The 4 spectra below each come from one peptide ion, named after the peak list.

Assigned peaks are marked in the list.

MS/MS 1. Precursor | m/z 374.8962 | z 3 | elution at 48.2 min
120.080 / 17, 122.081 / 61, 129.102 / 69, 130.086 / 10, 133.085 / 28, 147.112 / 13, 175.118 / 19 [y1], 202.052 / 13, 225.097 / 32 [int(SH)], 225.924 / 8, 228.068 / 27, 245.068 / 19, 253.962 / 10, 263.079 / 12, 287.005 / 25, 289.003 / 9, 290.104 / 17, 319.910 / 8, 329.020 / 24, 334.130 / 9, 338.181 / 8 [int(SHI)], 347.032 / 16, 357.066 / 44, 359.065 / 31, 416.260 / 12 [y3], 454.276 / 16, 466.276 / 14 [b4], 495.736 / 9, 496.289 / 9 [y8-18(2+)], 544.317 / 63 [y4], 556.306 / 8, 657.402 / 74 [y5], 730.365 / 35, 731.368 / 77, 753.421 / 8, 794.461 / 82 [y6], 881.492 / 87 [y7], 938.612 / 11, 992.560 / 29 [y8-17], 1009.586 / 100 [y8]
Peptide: IKSHIQQLR
Certainty: very high, 99%
Next best: none close

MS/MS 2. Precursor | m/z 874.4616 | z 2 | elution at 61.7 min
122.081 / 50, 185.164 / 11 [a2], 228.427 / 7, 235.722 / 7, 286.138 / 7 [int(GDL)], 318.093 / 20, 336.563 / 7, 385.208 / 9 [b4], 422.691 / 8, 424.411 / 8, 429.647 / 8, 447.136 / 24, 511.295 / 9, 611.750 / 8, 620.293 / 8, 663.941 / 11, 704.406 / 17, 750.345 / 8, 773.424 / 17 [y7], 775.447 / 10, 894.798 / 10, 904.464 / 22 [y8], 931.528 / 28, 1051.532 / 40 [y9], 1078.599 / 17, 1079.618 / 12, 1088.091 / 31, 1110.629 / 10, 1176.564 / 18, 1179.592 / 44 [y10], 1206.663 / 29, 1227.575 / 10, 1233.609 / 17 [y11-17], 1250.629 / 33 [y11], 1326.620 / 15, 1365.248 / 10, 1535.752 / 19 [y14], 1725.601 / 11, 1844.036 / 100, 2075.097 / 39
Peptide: IVGDLAQFMVQNGLSR
Certainty: high, 90%
Next best: none close

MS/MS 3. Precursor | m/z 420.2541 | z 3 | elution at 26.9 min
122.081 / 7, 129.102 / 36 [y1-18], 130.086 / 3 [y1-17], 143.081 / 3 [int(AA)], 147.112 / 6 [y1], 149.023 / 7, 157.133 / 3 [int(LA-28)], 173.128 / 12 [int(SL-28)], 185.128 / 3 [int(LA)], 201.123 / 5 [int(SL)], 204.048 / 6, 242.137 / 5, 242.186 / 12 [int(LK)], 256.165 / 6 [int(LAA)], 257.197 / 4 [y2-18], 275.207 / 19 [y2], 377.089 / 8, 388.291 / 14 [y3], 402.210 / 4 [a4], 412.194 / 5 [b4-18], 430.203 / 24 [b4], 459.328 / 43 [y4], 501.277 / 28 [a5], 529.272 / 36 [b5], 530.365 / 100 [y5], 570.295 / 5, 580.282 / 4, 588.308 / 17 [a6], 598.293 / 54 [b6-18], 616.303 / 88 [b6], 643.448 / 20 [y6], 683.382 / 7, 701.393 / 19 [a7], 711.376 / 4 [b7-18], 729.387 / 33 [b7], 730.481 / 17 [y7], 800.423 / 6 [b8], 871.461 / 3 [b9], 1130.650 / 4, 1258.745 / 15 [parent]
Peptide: ERSGVSLAALKK
Certainty: very high, 99%
Next best: none close

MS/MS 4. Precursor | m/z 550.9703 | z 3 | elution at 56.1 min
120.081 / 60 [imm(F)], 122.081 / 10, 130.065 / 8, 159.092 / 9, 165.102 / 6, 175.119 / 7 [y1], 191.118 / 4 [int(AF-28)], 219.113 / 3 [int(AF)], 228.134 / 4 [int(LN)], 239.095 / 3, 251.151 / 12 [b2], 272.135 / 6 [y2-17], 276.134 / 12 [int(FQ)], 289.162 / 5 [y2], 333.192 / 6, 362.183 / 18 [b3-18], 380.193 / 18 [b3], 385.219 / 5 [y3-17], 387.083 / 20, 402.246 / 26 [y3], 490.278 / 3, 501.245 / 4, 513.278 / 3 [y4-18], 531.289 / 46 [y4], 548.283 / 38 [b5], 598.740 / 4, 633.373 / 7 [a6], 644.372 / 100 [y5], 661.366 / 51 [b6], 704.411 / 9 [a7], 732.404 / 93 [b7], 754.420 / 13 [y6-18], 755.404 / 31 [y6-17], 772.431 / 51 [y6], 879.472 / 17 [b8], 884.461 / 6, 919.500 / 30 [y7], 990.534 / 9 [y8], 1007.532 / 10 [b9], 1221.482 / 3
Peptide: HLEPALAFQLELNR
Certainty: very high, 99%
Next best: none close

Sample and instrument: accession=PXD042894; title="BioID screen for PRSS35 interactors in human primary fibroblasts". The sample analysed here came from Homo sapiens. Proteins were proteolysed with trypsin. Data were collected on Q Exactive HF.